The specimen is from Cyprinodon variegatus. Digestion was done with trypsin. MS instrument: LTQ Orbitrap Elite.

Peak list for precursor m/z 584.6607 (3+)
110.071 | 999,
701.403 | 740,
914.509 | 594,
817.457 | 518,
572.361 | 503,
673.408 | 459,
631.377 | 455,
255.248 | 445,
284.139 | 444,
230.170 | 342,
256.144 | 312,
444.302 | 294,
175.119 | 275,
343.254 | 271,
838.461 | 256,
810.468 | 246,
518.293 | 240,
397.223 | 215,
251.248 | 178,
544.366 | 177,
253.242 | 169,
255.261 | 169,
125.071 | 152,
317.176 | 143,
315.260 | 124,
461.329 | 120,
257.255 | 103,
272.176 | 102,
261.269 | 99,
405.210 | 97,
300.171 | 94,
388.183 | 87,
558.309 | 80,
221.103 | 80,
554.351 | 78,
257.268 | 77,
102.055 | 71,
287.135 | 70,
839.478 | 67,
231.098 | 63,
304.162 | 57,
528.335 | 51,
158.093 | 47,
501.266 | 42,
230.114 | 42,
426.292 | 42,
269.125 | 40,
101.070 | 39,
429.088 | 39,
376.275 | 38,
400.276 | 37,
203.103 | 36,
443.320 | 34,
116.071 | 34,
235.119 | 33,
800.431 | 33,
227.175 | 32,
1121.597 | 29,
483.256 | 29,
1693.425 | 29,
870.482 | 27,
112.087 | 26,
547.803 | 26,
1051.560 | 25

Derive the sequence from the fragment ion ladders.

With a charge of 3+, the precursor at m/z 584.6607 amounts to 1750.960 Da as a neutral molecule.

y series, read from the C-terminus, starting from water plus a proton (19.018):
y1 175.119: +156.101 = R
y2 304.162: +129.043 = E
y3 405.210: +101.048 = T
y4 518.293: +113.083 = L/I
y5 631.377: +113.084 = L/I
y6 817.457: +186.080 = W
y7 914.509: +97.052 = P
y8 1051.560: +137.051 = H
Beyond the last y ion, up to the whole peptide (MH+): 700.41 = unidentified residues

Starting from a proton (1.007), the b series reads from the N-terminus:
b1 343.254: +342.247 = L/I with the terminal +229.16
b2 444.302: +101.048 = T
b3 572.361: +128.059 = Q
b4 701.403: +129.042 = E
b5 838.461: +137.058 = H
b7 1121.597: +283.136 = a gap that may be P + W (this step gives no order)

Result: (tmt)-LTQEHPWLLTER, 1750.957 Da (calculated). The ladders do not distinguish L from I.

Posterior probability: 0.99
Annotation: 101.070 is imm(Q); 102.055 is imm(E); 110.071 is imm(H); 112.087 is imm(R-NH3); 158.093 is y1-NH3; 175.119 is y1; 203.103 is int. TE-CO; 227.175 is int. LL; 230.114 is int. TQ; 230.170 is tag ion; 231.098 is int. TE; 235.119 is int. HP; 256.144 is int. PW-CO; 272.176 is int. WL-CO; 284.139 is int. PW; 287.135 is y2-NH3; 300.171 is int. WL; 304.162 is y2; 315.260 is a1; 343.254 is b1; 388.183 is y3-NH3; 397.223 is int. PWL; 405.210 is y3; 426.292 is b2-H2O; 444.302 is b2; 501.266 is y4-NH3; 518.293 is y4; 544.366 is a3; 554.351 is b3-H2O; 572.361 is b3; 631.377 is y5; 673.408 is a4; 701.403 is b4; 800.431 is y6-NH3; 810.468 is a5; 817.457 is y6; 838.461 is b5; 914.509 is y7; 1051.560 is y8; 1121.597 is b7